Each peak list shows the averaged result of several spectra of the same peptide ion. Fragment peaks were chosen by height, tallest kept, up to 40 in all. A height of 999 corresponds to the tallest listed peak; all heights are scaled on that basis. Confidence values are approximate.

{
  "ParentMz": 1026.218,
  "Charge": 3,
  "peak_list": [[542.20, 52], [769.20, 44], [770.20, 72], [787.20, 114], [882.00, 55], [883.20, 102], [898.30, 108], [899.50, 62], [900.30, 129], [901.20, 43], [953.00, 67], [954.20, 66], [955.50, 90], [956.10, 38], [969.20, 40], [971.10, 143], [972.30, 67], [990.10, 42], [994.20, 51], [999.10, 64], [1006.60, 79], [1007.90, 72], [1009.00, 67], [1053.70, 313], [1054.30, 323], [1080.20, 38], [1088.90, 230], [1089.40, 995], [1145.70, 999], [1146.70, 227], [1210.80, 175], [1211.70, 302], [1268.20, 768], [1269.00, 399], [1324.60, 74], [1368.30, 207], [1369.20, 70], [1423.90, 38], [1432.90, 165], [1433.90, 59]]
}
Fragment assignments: {"898.30": "y8", "1053.70": "y20++", "1089.40": "y21++", "1145.70": "y22++", "1210.80": "y23++", "1268.20": "y24++", "1324.60": "y25++", "1368.30": "y26++", "1432.90": "y27++", "955.50": "y27+++", "542.20": "b5", "787.20": "b7", "900.30": "b8", "971.10": "b9", "769.20": "b7-H2O", "770.20": "b7-NH3", "901.20": "b8 13C"}
Candidate sequences:
1. VIESLNMIAPGTLLVADNIITPGAPEYHK (90%)
Molecular formula: C139H226N34O42S
Cleavages seen: 9 of 28
Organism: Schizosaccharomyces pombe
Order not fixed by the main ion series: V1-I2, P10-T21, P22-K29

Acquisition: The biological material was derived from Schizosaccharomyces pombe. Peptide fragmentation: CID. Fragments were measured at unit resolution, so match them within 0.5 m/z.